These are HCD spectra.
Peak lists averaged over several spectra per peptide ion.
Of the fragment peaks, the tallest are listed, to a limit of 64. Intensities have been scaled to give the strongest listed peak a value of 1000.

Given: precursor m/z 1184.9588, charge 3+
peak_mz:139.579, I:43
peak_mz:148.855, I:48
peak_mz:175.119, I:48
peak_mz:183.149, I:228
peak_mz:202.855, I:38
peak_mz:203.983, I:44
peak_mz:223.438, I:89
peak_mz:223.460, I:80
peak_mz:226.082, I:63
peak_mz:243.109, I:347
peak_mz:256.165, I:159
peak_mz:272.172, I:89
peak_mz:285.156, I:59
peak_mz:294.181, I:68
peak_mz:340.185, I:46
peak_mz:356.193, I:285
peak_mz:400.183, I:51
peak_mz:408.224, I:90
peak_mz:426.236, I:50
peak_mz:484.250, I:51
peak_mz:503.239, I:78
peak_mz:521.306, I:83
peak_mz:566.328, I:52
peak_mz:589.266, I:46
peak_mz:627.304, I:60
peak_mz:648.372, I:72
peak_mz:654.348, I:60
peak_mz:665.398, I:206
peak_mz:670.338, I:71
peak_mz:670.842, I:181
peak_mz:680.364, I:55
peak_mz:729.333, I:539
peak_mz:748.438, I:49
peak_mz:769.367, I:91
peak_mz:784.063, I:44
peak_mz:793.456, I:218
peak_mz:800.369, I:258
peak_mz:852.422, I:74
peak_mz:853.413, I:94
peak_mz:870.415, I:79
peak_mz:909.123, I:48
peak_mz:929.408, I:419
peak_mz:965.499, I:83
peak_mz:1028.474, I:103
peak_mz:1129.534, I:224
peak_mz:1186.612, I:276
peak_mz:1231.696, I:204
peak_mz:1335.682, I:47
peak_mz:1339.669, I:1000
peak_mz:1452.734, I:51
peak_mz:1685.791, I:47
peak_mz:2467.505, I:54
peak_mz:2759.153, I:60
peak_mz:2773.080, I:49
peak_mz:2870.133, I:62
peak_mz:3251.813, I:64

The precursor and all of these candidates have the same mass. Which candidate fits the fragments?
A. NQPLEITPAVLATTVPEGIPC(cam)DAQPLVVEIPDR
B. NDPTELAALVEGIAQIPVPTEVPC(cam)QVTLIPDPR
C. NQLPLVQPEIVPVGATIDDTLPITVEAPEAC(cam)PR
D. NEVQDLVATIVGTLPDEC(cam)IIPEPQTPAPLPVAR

Selected: C, NQLPLVQPEIVPVGATIDDTLPITVEAPEAC(cam)PR. Totals of matched b and y ions: 2 for A, 3 for B, 17 for C and 1 for D.

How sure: 99%
What each peak is:
ion	m/z
y1+	175.119
b2-NH3+	226.082
b2+	243.109
y2+	272.172
internal PEI	340.185
b3+	356.193
internal PVGAT	426.236
y4+	503.239
b5+	566.328
b6-NH3+	648.372
b6+	665.398
y12++	670.338
y6+	729.333
b7+	793.456
y7+	800.369
y8+	929.408
y9+	1028.474
y10+	1129.534
b11+	1231.696
y12+	1339.669
y13+	1452.734